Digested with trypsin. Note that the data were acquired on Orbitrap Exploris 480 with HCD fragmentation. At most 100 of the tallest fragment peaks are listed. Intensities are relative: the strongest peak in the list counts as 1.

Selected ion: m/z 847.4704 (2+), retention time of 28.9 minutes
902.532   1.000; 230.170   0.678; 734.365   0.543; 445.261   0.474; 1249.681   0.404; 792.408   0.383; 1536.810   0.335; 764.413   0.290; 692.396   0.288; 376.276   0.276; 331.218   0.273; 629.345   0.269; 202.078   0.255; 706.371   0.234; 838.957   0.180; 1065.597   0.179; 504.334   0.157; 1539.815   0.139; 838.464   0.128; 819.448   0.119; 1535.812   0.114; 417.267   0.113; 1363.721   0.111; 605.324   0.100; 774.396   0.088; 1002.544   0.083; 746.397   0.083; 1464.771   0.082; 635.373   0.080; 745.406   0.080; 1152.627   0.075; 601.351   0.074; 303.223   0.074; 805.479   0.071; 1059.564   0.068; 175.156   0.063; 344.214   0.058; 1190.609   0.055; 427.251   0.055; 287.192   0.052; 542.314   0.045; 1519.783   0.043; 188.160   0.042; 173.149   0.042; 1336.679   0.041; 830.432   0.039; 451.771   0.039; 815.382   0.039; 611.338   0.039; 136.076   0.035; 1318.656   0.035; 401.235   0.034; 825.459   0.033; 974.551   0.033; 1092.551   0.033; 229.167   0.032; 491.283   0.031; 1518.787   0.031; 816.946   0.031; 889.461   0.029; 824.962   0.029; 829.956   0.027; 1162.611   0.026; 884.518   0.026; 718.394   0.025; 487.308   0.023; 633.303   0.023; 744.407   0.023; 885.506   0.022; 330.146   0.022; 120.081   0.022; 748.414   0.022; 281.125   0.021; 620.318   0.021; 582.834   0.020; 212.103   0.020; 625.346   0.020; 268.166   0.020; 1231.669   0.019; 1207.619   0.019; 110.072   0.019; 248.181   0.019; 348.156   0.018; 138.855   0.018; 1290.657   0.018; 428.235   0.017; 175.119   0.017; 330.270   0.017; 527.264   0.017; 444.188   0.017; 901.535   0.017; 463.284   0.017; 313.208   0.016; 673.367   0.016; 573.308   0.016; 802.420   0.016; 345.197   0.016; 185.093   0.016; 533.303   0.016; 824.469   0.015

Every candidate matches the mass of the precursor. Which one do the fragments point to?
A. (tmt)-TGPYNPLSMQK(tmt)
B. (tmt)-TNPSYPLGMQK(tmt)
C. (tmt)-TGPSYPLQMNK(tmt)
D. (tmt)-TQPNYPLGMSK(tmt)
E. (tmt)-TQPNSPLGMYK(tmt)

Chosen: B ((tmt)-TNPSYPLGMQK(tmt)). Matched ions (b and y): 9 for A, 23 for B, 5 for C, 4 for D and 4 for E.

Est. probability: 99%
Fragment assignments: {"y1": 376.276, "y2": 504.334, "y3": 635.373, "y4": 692.396, "y5": 805.479, "y6": 902.532, "y6 2+": 451.771, "y7": 1065.597, "y7 2+": 533.303, "y8": 1152.627, "y9": 1249.681, "y9 2+": 625.346, "y10": 1363.721, "b1": 331.218, "b2": 445.261, "b3": 542.314, "b4": 629.345, "b5": 792.408, "b6": 889.461, "b7": 1002.544, "b8": 1059.564, "b9": 1190.609, "b10": 1318.656, "y2-NH3": 487.308, "y6-NH3": 885.506, "y9-H2O": 1231.669, "y10-H2O 2+": 673.367, "b2-H2O": 427.251, "b2-NH3": 428.235, "b4-H2O": 611.338, "b5-H2O": 774.396, "a1": 303.223, "a2": 417.267, "a4": 601.351, "a5": 764.413, "a7": 974.551, "a9": 1162.611, "p-H2O 2+": 838.464, "p-NH3 2+": 838.957, "PS internal": 185.093, "NP internal": 212.103, "PLG internal": 268.166, "PSY-H2O internal": 330.146, "PSY internal": 348.156, "PLGMQ internal": 527.264, "immonium Y": 136.076, "cleaved tag": 230.170}